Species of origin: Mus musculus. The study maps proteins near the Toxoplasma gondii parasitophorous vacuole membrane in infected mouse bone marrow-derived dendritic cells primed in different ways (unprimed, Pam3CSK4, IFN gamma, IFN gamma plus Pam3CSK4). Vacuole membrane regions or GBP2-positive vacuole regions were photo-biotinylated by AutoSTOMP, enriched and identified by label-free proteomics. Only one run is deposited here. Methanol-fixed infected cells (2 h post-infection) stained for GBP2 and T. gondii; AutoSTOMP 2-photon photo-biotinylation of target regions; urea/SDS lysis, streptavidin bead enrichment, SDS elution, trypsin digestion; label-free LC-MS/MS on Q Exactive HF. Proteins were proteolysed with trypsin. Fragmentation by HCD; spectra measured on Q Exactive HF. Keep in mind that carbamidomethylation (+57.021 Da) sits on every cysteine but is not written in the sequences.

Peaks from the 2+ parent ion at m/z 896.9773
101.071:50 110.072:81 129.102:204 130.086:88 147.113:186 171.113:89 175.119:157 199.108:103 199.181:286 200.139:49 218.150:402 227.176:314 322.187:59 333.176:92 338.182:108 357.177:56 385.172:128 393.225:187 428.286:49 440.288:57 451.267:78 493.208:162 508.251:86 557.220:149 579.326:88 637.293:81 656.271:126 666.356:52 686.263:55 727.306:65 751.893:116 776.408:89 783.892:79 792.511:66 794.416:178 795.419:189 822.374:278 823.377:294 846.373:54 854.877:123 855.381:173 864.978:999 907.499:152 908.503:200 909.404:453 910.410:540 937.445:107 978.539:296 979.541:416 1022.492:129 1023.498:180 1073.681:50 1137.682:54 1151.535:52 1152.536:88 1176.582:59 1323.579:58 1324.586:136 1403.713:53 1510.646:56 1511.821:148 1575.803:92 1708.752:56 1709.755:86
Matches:
1) LIVNLM(+15.99)RPLAYCDAK 0.99
Mods: oxidation on M6; Theoretical neutral mass: 1791.9375 Da; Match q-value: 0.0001; Neutral mass: 1791.940 Da
Peak annotations: 147.11 -> y1, 218.15 -> y2, 333.18 -> y3, 493.21 -> y4, 656.27 -> y5, 727.31 -> y6, 937.45 -> y8, 783.89 -> y13++, 227.18 -> b2, 440.29 -> b4, 1137.68 -> b10, 1575.80 -> b13, 129.10 -> y1-H2O, 130.09 -> y1-NH3, 200.14 -> y2-H2O, 1176.58 -> y10-CH4SO, 1403.71 -> y12-CH4SO, 751.89 -> y13-CH4SO++, 792.51 -> b7-CH4SO, 1073.68 -> b10-CH4SO, 199.18 -> a2, 864.98 -> p-CH4SO++
Looks chimeric with: LSHLGASQLAPTGEGDELSGQEDAFR/3 at m/z 895.76, with 175.12 -> y1, 322.19 -> y2, 338.18 -> b3, 393.23 -> y3, 451.27 -> b4, 508.25 -> y4, 579.33 -> b6, 637.29 -> y5, 666.36 -> b7, 794.42 -> b8, 822.37 -> y7, 907.50 -> b9, 909.40 -> y8, 978.54 -> b10, 1022.49 -> y9, 1151.54 -> y10, 1323.58 -> y12